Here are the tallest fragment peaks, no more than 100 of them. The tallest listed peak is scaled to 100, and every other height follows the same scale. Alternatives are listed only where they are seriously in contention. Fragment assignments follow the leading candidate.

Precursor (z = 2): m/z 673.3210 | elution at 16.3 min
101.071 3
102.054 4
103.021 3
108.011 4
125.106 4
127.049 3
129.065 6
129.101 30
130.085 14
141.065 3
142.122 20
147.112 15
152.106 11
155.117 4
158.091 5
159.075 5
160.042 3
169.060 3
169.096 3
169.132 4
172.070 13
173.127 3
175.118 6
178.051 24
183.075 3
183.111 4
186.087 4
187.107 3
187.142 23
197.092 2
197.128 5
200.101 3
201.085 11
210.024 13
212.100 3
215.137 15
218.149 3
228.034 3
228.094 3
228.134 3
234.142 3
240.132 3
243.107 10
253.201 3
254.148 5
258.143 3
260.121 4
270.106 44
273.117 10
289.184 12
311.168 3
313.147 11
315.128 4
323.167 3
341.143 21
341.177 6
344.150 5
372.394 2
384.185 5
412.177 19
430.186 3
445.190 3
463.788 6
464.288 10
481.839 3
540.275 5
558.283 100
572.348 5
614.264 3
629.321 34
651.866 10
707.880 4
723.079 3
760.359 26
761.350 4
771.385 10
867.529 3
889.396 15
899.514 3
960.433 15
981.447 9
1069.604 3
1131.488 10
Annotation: 147.112 y_1 +K; 218.149 y_2 +A; 289.184 y_3 +A; 558.283 y_6 +PGD; 629.321 y_7 +A; 760.359 y_8 +M; 889.396 y_9 +E; 960.433 y_10 +A; 1131.488 y_12 +GN; 215.137 b_2 +LT; 129.101 y_1-H2O; 130.085 y_1-NH3; 540.275 y_6-H2O; 197.128 b_2-H2O; 254.148 b_3-H2O; 187.142 a_2; 243.107 internal GNA; 270.106 internal PGD; 273.117 internal TGN; 315.128 internal NAE; 341.143 internal APGD; 344.150 internal TGNA; 412.177 internal PGDAA; 102.054 E immonium
Best candidate: LTGNAEMAPGDAAK, 0.99
Calculated mass: 1344.6344 Da
Mass error: -5.1 ppm
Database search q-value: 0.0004
Protein's organism: Streptomyces coelicolor
Measured neutral mass: 1344.627 Da
Order not shown by the fragments: L1-T2, G3-N4, P9-D11

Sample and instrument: Organism of origin: Streptomyces coelicolor A3(2). Recorded for this sample: strain: A3(2); material: 70S ribosome fraction; genotype: wblC deletion mutant; treatment: tetracycline; dose: 0.25 µg/ml; time: 2 h. Digested with trypsin. Instrument: Q Exactive; fragmentation: HCD.